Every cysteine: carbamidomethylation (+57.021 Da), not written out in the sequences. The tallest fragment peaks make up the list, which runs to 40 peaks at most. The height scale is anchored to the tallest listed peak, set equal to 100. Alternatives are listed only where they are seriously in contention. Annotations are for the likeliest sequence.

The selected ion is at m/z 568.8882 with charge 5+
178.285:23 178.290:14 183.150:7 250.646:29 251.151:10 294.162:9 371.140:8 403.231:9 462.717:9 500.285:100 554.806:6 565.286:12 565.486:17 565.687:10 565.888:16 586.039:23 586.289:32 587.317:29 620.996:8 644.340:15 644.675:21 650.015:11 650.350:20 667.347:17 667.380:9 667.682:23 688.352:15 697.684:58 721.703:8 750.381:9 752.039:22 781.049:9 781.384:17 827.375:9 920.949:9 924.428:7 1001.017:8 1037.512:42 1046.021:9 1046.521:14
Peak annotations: 500.285 -> y4, 697.684 -> b18³⁺, 1037.512 -> b18-NH3²⁺, 587.317 -> y5, 250.646 -> y4²⁺, 752.039 -> b19³⁺, 644.675 -> b17³⁺ isotope, 781.384 -> b20³⁺ isotope, 565.486 -> p-NH3⁵⁺, 565.888 -> p-NH3⁵⁺ 2nd isotope, 644.340 -> b17³⁺, 1046.521 -> b18²⁺ isotope, 565.286 -> p-H2O⁵⁺, 565.687 -> p-NH3⁵⁺ isotope, 251.151 -> b2, 1046.021 -> b18²⁺, 403.231 -> y3, 781.049 -> b20³⁺, 750.381 -> y6, 294.162 -> y5²⁺
Match: IHSEEDERPIGRLLVDACYSPVER
Chance of being right: 90%
Other possibilities: none close
Error: +4.3 ppm
Matched intensity: 63%
Bond coverage: 6 of 23
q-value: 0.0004
Organism: Escherichia coli
Order not fixed by the main ion series: I1-H2, S3-A17, V22-R24

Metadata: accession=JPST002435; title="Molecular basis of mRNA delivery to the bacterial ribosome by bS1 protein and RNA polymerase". Sample source (organism): Escherichia coli. Recorded for this sample: fraction: peptide SEC fraction 7. Proteolysis: trypsin. For these measurements the instrument was Orbitrap Fusion Lumos and fragmentation was done by HCD.